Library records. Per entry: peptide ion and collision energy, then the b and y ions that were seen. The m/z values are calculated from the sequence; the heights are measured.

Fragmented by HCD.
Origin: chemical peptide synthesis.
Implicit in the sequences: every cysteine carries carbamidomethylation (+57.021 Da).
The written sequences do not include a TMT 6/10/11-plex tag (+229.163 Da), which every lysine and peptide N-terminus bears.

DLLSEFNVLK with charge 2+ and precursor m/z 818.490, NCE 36
345.1971 689 b1
376.2757 999 y1
458.2812 589 b2
489.3598 539 y2
571.3653 619 b3
588.4282 180 y3
658.3973 270 b4
702.4711 260 y4
787.4399 509 b5
849.5396 320 y5
934.5083 140 b6
978.5822 170 y6
1048.5513 569 b7
1065.6141 539 y7
1147.6196 310 b8
1178.6982 290 y8
1260.7037 340 b9
1291.7823 160 y9

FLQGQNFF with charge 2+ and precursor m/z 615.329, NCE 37
166.0863 160 y1
313.1547 180 y2
377.2386 539 b1
490.3227 969 b2
618.3813 999 b3
675.4027 480 b4
803.4613 559 b5
917.5042 639 b6

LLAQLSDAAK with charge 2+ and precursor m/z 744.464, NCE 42
343.2543 999 b1
376.2757 410 y1
447.3128 180 y2
456.3383 480 b2
518.3500 400 y3
527.3754 300 b3
633.3769 70 y4
655.4340 260 b4
720.4089 140 y5
768.5181 70 b5
833.4930 80 y6
855.5501 30 b6
961.5516 40 y7
970.5771 110 b7
1032.5887 60 y8
1041.6141 30 b8
1112.6512 20 b9
1145.6727 40 y9